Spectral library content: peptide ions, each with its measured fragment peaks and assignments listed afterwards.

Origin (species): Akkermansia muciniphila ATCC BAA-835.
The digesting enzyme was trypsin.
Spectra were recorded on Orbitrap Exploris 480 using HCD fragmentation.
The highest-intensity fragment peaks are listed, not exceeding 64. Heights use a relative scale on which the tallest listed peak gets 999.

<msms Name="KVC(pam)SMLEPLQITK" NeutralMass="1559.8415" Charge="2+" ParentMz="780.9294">
<mzs>101.071 101.107 104.053 110.071 129.102 130.086 147.113 183.149 210.160 211.144 226.118 228.171 230.150 248.161 258.127 262.086 279.182 339.203 361.244 374.225 375.116 393.126 402.217 452.286 472.287 480.236 489.314 491.260 506.209 553.337 584.314 592.299 600.811 602.286 620.288 635.252 667.345 683.384 699.441 705.381 707.877 733.374 771.928 772.420 772.913 810.478 828.484 834.421 844.403 845.395 848.397 862.417 941.570 959.565 973.451 1072.578 1086.543 1089.578 1159.639 1200.609 1313.694 1333.686 1414.755 1432.757</mzs>
<intensities>112 78 41 43 999 74 183 143 44 62 50 165 70 375 64 58 44 261 201 61 60 107 102 77 47 90 110 55 72 41 44 42 57 42 106 82 58 131 804 53 43 163 99 169 63 79 255 58 52 63 45 615 296 91 48 367 45 80 345 266 134 566 46 162</intensities>
<label>"immonium Q" "a1" "immonium M" "" "y1-H2O" "y1-NH3" "y1" "" "b2-H2O" "b2-NH3" "" "b2" "y2-H2O" "y2" "" "internal-C(pam)S" "" "internal-PLQ" "y3" "a3" "internal-C(pam)SM-H2O" "internal-C(pam)SM" "b3" "internal-PLQI" "" "b8++" "" "" "internal-C(pam)SML" "internal-PLQIT" "" "b10-NH3++" "b10++" "" "b5" "" "y11++" "" "y6" "a6" "b12++" "b6" "p-H2O++" "p-NH3++" "" "y7-H2O" "y7" "a7" "b7-H2O" "b7-NH3" "" "b7" "y8" "" "" "" "" "" "y10" "b10" "b11" "y11" "b12" "y12"</label>
</msms>
ID confidence: highly likely

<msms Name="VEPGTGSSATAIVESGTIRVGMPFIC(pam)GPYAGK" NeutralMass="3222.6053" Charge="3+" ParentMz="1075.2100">
<mzs>101.071 110.071 111.023 111.060 111.097 129.102 136.075 155.081 201.124 204.135 229.119 256.129 275.172 313.149 382.171 400.180 469.204 535.287 540.240 558.252 592.312 641.289 659.304 712.325 730.338 766.358 843.424 879.448 919.474 936.975 942.487 959.491 962.990 987.181 993.170 999.175 1027.516 1066.553 1068.879 1069.228 1072.560 1077.053 1078.033 1115.573 1123.562 1133.591 1169.115 1207.587 1219.622 1231.124 1255.157 1255.635 1256.184 1261.940 1298.670 1299.619 1311.636 1342.237 1342.685 1361.690 1370.702 1421.229 1449.730 1498.258</mzs>
<intensities>25 21 33 52 27 55 22 41 92 26 69 57 26 29 27 47 20 27 32 28 58 24 28 20 28 54 41 25 23 35 26 21 49 35 184 999 64 24 21 23 23 112 40 45 55 116 94 33 126 20 91 89 36 37 95 59 23 54 65 20 106 49 40 114</intensities>
<label>"" "" "" "" "" "y1-H2O" "immonium Y" "internal-PG" "a2" "y2" "b2" "internal-PGT" "y3" "internal-PGTG" "" "" "" "y5" "" "" "y6" "" "" "" "" "y7" "" "y8" "y17++" "" "" "" "y18++" "" "" "y30+++" "y19++" "" "" "" "" "y20++" "" "" "y10" "y21++" "y22++" "" "y23++" "" "y24++" "" "" "" "y25++" "" "y12" "" "" "y27-H2O++" "y27++" "y28++" "y29++" "y30++"</label>
</msms>
ID confidence: highly likely

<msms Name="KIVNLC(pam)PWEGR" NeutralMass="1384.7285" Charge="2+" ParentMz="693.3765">
<mzs>101.071 101.107 102.055 104.053 110.071 120.081 129.102 136.076 147.113 159.092 175.119 183.149 185.165 187.072 197.165 214.119 214.192 224.176 232.141 242.186 253.166 272.172 313.259 323.245 327.203 341.255 410.278 438.272 461.284 462.275 516.258 541.268 545.284 551.357 568.382 621.329 622.340 627.289 629.306 636.342 639.350 642.335 644.315 676.333 684.351 684.847 742.440 743.383 752.437 753.435 818.361 870.449 872.951 923.497 925.424 930.495 931.447 943.500 1028.456 1045.490 1116.510 1127.533 1144.557 1257.642</mzs>
<intensities>67 74 47 54 90 117 978 98 55 59 106 122 55 83 140 53 77 56 156 90 71 65 54 60 69 108 82 107 91 67 139 83 50 49 68 55 55 50 666 60 62 109 600 54 208 396 76 81 72 124 585 134 68 56 112 47 303 81 47 674 80 50 999 236</intensities>
<label>"" "a1" "immonium E" "" "" "" "" "" "" "immonium W" "y1" "" "" "internal-EG" "" "internal-VN" "a2" "b2-H2O" "y2" "b2" "" "" "a3" "b3-H2O" "internal-IVN" "b3" "" "b4-NH3" "" "" "" "" "" "b5-NH3" "b5" "" "" "y5-NH3" "" "" "" "" "y5" "" "" "" "" "" "" "" "y6" "" "" "" "" "" "y7" "" "y8-NH3" "y8" "" "y9-NH3" "y9" "y10"</label>
</msms>
ID confidence: highly likely